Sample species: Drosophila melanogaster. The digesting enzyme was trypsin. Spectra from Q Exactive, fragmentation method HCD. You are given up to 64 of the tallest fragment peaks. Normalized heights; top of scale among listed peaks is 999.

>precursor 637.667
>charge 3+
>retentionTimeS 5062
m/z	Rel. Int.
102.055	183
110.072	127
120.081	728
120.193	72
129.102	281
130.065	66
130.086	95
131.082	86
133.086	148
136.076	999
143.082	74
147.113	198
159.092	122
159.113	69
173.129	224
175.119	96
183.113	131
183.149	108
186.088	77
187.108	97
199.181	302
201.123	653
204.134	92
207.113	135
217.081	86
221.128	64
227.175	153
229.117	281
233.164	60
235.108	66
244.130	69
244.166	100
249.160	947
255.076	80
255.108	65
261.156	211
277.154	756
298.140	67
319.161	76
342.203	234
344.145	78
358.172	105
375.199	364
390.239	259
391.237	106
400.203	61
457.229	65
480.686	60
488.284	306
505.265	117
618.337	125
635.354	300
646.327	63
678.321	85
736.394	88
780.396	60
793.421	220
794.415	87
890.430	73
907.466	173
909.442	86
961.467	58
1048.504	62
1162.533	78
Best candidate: LYLIDLDSANGTFLNNK
Match confidence: very high
Intensity explained: 72%; Cleavages seen: 10 of 16; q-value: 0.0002; Protein: RE68879p (Dmel\CG17168, Q9W5Q1); Residues: 348-364; Taxon: Drosophila melanogaster; Stretches of unproven order: L1-Y2, I4-A9
Fragment assignments: 120.081 -> imm F; 129.102 -> y1-H2O; 130.086 -> y1-NH3; 131.082 -> y2 2+; 136.076 -> imm Y; 147.113 -> y1; 186.088 -> int AN; 199.181 -> int LI-CO; 201.123 -> int ID-CO; 227.175 -> int LI; 229.117 -> int ID; 244.130 -> y2-NH3; 249.160 -> a2; 261.156 -> y2; 277.154 -> b2; 342.203 -> int LID; 344.145 -> int DLD; 358.172 -> y3-NH3; 375.199 -> y3; 390.239 -> b3; 457.229 -> int IDLD; 488.284 -> y4; 505.265 -> int YLID; 635.354 -> y5; 736.394 -> y6; 793.421 -> y7; 890.430 -> y8-NH3; 907.466 -> y8; 961.467 -> y9-NH3; 1048.504 -> y10-NH3